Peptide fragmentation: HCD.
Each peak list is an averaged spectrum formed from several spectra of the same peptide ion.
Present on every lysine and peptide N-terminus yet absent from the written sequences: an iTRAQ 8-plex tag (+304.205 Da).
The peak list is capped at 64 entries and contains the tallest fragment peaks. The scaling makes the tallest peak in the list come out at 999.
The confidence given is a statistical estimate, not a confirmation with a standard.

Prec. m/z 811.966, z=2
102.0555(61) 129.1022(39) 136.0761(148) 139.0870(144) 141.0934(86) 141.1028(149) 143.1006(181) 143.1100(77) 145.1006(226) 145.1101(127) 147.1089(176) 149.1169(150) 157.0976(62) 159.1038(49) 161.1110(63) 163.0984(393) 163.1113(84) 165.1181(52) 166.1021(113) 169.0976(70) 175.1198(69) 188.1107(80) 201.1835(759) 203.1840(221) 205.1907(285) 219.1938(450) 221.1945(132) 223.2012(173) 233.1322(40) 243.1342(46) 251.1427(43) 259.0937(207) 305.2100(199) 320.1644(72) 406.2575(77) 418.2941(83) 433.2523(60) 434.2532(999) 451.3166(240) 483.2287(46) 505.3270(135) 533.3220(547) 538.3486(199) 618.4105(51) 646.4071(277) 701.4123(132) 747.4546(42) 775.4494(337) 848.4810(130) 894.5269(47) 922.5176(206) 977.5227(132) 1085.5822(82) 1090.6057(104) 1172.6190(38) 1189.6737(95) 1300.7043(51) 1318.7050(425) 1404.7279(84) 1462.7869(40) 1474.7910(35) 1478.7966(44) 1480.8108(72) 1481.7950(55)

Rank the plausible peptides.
{"EVIEFYSK": 0.99}

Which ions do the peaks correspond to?
y1: 451.3166
y2: 538.3486
y3: 701.4123
y4: 848.4810
y5: 977.5227
y6: 1090.6057
y7: 1189.6737
b1: 434.2532
b2: 533.3220
b3: 646.4071
b4: 775.4494
b5: 922.5176
b6: 1085.5822
b7: 1172.6190
a1: 406.2575
a2: 505.3270
a3: 618.4105
a4: 747.4546
a5: 894.5269
E immonium: 102.0555
Y immonium: 136.0761
intact tag: 305.2100

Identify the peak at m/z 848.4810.
For m/z 848.4810, the assignment is y4: the last 4 residues (FYSK), charge 1+.

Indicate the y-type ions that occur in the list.
y1, y2, y3, y4, y5, y6 and y7.

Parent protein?
Trigger factor (tig, P0A850), residues 383 to 390.